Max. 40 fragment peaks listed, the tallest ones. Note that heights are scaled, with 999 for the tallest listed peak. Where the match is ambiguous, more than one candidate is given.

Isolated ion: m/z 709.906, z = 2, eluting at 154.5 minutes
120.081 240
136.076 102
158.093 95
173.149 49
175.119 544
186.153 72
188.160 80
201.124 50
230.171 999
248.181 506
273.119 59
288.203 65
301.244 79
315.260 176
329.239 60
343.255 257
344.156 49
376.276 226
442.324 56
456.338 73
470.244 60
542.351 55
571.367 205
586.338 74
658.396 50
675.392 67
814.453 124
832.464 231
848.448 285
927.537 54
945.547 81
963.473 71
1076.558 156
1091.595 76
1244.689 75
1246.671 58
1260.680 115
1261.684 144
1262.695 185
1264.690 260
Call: [+229.1629]-LLDSSSILADR
Confidence: high, 99%
Alternative assignments: none found
PTMs: a TMT 6/10/11-plex tag on the N-terminus
Molecular formula: C58[13C]4H108N15[15N]O21
Theoretical neutral mass: 1417.7979 Da
Matched intensity: 58%
Bonds covered: 7 of 10
Specificity: one end was not made by the enzyme
Peaks accounted for: {"158.093": "y1-NH3+", "175.119": "y1+", "201.124": "SI internal", "230.171": "intact tag", "273.119": "y2-NH3+", "315.260": "a1+", "343.255": "b1+", "344.156": "y3-NH3+", "456.338": "b2+", "571.367": "b3+", "658.396": "b4+", "814.453": "b6-H2O+", "832.464": "b6+", "848.448": "y8+", "927.537": "b7-H2O+", "945.547": "b7+", "963.473": "y9+", "1076.558": "y10+", "1244.689": "b10+"}

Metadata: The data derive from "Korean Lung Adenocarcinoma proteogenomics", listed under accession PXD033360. The specimen is from Homo sapiens. Sample conditions: material: lung tissue; clinical group: never-smoker lung adenocarcinoma without EGFR or ALK alteration; extract: tryptic peptides, high-pH reversed-phase fraction, global proteome; fraction: 24. The proteins underwent trypsin digestion. How were the spectra acquired? On Q Exactive, using HCD.